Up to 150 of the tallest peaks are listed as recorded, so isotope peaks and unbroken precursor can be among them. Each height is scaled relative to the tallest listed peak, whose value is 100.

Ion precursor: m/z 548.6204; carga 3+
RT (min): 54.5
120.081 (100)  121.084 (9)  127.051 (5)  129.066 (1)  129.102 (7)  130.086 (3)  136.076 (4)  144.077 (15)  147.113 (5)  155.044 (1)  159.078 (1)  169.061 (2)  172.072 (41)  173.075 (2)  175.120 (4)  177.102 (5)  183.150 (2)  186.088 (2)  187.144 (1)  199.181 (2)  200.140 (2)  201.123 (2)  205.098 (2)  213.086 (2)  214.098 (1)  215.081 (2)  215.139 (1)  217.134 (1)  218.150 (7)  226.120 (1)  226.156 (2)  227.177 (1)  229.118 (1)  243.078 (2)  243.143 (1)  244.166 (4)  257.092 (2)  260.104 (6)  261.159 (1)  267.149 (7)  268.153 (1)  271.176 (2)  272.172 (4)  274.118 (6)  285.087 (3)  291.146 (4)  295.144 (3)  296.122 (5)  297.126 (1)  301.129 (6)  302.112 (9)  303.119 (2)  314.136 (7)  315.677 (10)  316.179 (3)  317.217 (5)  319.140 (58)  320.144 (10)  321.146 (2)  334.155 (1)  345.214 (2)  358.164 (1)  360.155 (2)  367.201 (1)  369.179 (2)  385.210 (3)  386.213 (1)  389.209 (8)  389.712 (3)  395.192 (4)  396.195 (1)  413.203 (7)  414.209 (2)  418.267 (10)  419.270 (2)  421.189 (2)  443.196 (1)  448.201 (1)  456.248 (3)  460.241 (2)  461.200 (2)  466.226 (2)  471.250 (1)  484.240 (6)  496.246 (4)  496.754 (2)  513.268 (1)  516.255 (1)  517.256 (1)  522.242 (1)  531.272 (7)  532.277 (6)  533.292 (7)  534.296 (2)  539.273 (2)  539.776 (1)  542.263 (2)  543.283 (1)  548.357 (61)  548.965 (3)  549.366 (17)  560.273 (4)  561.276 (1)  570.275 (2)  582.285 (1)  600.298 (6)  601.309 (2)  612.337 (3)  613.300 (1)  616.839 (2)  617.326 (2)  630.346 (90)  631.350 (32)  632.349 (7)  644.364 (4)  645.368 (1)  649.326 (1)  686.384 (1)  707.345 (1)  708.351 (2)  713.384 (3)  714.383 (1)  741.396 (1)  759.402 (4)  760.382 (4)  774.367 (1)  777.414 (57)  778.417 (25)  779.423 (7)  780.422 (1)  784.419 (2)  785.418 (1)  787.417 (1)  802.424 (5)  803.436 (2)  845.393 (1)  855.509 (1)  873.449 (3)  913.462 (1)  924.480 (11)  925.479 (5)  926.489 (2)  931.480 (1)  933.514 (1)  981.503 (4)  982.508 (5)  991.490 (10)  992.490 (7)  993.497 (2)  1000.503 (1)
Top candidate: NKLDELEGTIADTPK - highly likely, 90%
Chemical formula: C70H118N18O27 | Theoretical neutral mass: 1642.8414 Da | Explained intensity: 8% | Cleavages seen: 11 of 14 | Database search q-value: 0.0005 | From protein: C1q domain-containing protein (LOC127369262, A0A8C4H1B5) | Position in protein: 162-176 | Species: Dicentrarchus labrax | Residues the ladder does not order: N1-K2, L3-D4, G8-T9
Fragment matches:
147.113: y1 +K
244.166: y2 +P
345.214: y3 +T
460.241: y4 +D
531.272: y5 +A
644.364: y6 +I
802.424: y8 +GT
931.480: y9 +E
243.143: b2 +NK
471.250: b4 +LD
600.298: b5 +E
713.384: b6 +L
1000.503: b9 +EGT
129.102: y1-H2O
130.086: y1-NH3
226.156: y2-H2O
513.268: y5-H2O
784.419: y8-H2O
913.462: y9-H2O
226.120: b2-NH3
582.285: b5-H2O
413.203: b7-NH3^2+
645.368: y6 isotope
714.383: b6 isotope
785.418: y8-H2O isotope
Likely interfering peptide: NGFFPDTVAK/2 at m/z 548.28, with b2 172.072, y2 218.150, y3 317.217, b3 319.140, y4 418.267, y5 533.292, y6 630.346, y7 777.414, y8 924.480, y9 981.503

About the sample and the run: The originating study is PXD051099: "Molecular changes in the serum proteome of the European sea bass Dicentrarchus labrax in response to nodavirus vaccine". This one is from Dicentrarchus labrax. Sample conditions: material: blood serum. Digestion of the proteins employed trypsin. Measured on Orbitrap Exploris 480.